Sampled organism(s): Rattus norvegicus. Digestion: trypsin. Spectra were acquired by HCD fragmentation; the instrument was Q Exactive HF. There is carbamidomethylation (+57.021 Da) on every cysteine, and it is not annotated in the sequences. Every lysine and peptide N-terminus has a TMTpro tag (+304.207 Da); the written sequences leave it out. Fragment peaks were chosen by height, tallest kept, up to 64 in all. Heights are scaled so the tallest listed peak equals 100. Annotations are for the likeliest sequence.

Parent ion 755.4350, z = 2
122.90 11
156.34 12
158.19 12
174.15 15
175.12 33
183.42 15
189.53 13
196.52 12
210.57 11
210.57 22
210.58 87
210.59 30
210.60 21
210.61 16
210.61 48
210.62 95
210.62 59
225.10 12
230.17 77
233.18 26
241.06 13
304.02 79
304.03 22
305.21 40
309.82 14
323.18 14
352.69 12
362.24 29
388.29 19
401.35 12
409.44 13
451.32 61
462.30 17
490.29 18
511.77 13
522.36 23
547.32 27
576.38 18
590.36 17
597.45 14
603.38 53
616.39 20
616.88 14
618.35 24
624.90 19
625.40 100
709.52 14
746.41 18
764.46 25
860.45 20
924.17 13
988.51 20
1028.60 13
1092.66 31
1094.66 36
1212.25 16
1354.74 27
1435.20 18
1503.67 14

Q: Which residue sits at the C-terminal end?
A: The residue is lysine (K).

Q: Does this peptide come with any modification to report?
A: None.

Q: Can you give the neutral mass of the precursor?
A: Mass (neutral) 1508.855 Da, computed as (m/z − 1.00728) × 2.

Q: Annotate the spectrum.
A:
451.32: y_1
522.36: y_2
764.46: y_4
362.24: b_1
490.29: b_2
547.32: b_3
618.35: b_4
746.41: b_5
860.45: b_6
988.51: b_7
462.30: a_2
590.36: a_4
305.21: cleaved tag

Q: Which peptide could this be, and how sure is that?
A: {"GQGAQNQAK": 0.99}

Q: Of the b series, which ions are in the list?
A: b1, b2, b3, b4, b5, b6 and b7.